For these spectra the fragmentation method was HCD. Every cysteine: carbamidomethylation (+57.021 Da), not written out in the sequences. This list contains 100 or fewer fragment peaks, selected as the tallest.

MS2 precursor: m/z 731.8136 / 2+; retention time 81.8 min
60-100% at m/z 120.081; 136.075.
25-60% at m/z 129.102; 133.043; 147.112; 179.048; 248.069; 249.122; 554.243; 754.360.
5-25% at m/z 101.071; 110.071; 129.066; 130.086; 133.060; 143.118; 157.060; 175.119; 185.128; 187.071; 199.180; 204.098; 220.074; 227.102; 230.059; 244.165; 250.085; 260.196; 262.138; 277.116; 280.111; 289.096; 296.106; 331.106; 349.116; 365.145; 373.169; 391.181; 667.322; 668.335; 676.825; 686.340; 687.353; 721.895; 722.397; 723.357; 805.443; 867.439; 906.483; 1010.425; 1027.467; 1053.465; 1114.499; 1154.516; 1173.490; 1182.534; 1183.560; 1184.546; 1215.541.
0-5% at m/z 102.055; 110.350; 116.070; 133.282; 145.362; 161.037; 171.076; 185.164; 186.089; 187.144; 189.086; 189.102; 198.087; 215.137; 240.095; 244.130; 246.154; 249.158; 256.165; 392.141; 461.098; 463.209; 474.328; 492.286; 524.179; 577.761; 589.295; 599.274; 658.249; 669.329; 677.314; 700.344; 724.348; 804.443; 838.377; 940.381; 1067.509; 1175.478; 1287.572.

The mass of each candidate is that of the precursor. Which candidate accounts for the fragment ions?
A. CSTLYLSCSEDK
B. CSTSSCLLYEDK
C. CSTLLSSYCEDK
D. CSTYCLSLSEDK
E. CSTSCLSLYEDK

Choice E (CSTSCLSLYEDK).

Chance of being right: 99%
Ion assignments:
y1	147.112
y2	262.138
y3	391.181
y4	554.243
y5	667.322
y6	754.360
y7	867.439
y8	1027.467
y9	1114.499
y10	1215.541
b2	248.069
b3	349.116
y1-H2O	129.102
y1-NH3	130.086
y2-H2O	244.130
y3-H2O	373.169
y10-H2O(2+)	599.274
b2-H2O	230.059
b3-H2O	331.106
a1	133.043
a2	220.074
immonium E	102.055
immonium Y	136.075